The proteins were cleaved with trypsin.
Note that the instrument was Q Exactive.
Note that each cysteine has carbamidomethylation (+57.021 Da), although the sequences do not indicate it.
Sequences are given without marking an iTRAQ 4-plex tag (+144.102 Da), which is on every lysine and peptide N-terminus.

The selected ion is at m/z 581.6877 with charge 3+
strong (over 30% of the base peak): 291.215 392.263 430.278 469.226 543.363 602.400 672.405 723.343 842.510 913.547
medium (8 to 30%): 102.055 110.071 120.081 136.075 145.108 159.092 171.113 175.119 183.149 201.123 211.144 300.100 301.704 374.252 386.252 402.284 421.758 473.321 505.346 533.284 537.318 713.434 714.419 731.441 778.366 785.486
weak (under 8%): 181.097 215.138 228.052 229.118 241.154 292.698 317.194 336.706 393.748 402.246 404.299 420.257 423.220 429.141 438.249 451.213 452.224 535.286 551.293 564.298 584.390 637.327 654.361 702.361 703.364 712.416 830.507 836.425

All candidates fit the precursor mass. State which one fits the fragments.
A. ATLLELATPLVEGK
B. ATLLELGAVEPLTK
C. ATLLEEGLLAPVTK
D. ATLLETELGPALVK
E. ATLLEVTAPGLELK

B fits best. b and y ions matched in the spectrum: 7 for A, 14 for B, 6 for C, 5 for D and 6 for E.

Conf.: very strong
Fragment assignments:
  291.215 y1
  392.263 y2
  505.346 y3
  602.400 y4
  301.704 y4 2+
  731.441 y5
  830.507 y6
  317.194 b2
  430.278 b3
  543.363 b4
  672.405 b5
  785.486 b6
  842.510 b7
  913.547 b8
  374.252 y2-H2O
  584.390 y4-H2O
  292.698 y4-H2O 2+
  713.434 y5-H2O
  714.419 y5-NH3
  402.284 a3
  171.113 internal LG
  183.149 internal PL-CO
  201.123 internal VE-CO
  211.144 internal PL
  215.138 internal TL
  229.118 internal VE
  102.055 Imm-E
  145.108 whole tag